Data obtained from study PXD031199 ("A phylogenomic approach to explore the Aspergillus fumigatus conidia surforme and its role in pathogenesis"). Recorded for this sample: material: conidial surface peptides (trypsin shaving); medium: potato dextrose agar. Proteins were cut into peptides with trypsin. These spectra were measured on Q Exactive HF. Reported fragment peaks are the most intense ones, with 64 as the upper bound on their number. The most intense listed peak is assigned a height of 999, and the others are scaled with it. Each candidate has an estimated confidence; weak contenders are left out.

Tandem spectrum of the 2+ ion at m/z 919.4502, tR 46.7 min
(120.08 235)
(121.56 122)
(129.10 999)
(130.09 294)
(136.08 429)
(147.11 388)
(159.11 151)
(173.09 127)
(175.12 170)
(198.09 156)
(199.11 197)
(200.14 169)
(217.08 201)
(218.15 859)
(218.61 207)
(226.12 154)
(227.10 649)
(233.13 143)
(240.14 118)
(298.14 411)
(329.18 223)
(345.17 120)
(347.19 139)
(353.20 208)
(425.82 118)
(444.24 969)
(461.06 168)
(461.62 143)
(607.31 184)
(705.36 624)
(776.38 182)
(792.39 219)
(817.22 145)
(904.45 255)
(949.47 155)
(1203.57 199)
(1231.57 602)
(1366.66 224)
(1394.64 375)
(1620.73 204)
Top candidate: (-17.03)-QQPPWRQPTEYPEAK
Match confidence: confident, 99%
Theoretical neutral mass: 1836.8795 Da
Precursor mass error: +3.5 ppm
Intensity explained: 66%
Ions assigned: 129.10 y1-18; 130.09 y1-17; 136.08 Y immonium; 147.11 y1; 199.11 internal PT; 200.14 y2-18; 218.15 y2; 226.12 internal QP; 227.10 internal PE; 298.14 internal PEA; 329.18 y3-18; 347.19 y3; 444.24 y4; 607.31 y5; 776.38 b6; 904.45 b7; 1231.57 b10; 1394.64 b11; 1620.73 b13